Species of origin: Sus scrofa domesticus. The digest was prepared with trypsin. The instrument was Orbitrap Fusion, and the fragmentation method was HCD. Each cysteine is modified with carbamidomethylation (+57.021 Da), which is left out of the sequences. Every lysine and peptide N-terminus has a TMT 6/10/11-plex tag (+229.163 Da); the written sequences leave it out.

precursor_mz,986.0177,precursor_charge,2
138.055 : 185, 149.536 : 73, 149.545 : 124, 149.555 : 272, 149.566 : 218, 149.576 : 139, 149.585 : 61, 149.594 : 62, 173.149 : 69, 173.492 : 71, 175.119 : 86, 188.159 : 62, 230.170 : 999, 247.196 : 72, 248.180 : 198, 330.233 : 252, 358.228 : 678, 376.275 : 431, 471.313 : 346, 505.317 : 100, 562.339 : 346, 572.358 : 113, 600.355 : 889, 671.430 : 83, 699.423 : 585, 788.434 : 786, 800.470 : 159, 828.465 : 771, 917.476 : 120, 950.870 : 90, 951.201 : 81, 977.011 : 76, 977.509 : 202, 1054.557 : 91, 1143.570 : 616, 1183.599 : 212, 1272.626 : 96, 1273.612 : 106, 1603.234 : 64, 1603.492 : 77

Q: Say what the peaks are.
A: {"376.275": "y1", "505.317": "y2", "562.339": "y3", "788.434": "y5", "917.476": "y6", "1143.570": "y8", "358.228": "b1", "471.313": "b2", "600.355": "b3", "699.423": "b4", "828.465": "b5", "1054.557": "b7", "1183.599": "b8", "330.233": "a1", "572.358": "a3", "671.430": "a4", "800.470": "a5", "977.011": "precursor-18^2+", "977.509": "precursor-17^2+", "230.170": "whole tag"}

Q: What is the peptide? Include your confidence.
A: QLEVEPEEPEGEK
Posterior probability: 0.99
Other candidates: none close

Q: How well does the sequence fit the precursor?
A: Calculated m/z 986.0198 implies an error of -2.1 ppm.

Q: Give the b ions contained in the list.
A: b1, b2, b3, b4, b5, b7 and b8.

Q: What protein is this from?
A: Lon protease homolog, mitochondrial (LONP1, A0A8D1J7Z7), residues 220 to 232.

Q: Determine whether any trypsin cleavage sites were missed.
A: Zero missed sites.